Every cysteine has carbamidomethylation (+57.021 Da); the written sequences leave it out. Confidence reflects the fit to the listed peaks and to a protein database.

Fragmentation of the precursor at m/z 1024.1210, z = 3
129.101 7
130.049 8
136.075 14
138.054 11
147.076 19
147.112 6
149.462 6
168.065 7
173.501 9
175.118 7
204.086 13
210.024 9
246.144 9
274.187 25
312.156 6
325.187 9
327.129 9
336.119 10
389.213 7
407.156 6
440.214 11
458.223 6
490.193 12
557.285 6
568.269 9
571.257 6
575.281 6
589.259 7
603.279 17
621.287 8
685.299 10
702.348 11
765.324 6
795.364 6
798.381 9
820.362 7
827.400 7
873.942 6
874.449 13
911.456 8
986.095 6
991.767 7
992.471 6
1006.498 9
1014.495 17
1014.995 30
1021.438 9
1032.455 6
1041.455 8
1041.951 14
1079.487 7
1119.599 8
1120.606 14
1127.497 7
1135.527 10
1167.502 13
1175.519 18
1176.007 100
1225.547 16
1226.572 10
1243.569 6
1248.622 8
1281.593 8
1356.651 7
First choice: YDGATIVPGDQGADYQ[+0.9840]HFIQQCTDDVR
Certainty: 45%
Other possibilities: YDGATIVPGDQ[+0.9840]GADYQHFIQQCTDDVR 40%
Same sequence; the site is what is uncertain.
Protein: Coactosin-like protein (Cotl1, Q9CQI6); Position in protein: 31-57; Protein's organism: Mus musculus
Peak labels (top candidate):
y1	175.118
y2	274.187
y3	389.213
y6	765.324
y8	1021.438
y10	1281.593
y17++	1041.455
y19++	1127.497
y20++	1176.007
y21++	1225.547
b3	336.119
b4	407.156
b6	621.287
y17-H2O++	1032.455
y20-NH3++	1167.502
b5-H2O	490.193
b6-H2O	603.279
b7-H2O	702.348
immonium Y	136.075
y17++ isotope	1041.951

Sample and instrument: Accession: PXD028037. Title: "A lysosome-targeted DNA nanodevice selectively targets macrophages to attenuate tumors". This one is from Mus musculus. Cleavage enzyme: trypsin. The instrument was Orbitrap Fusion Lumos, and the fragmentation method was HCD.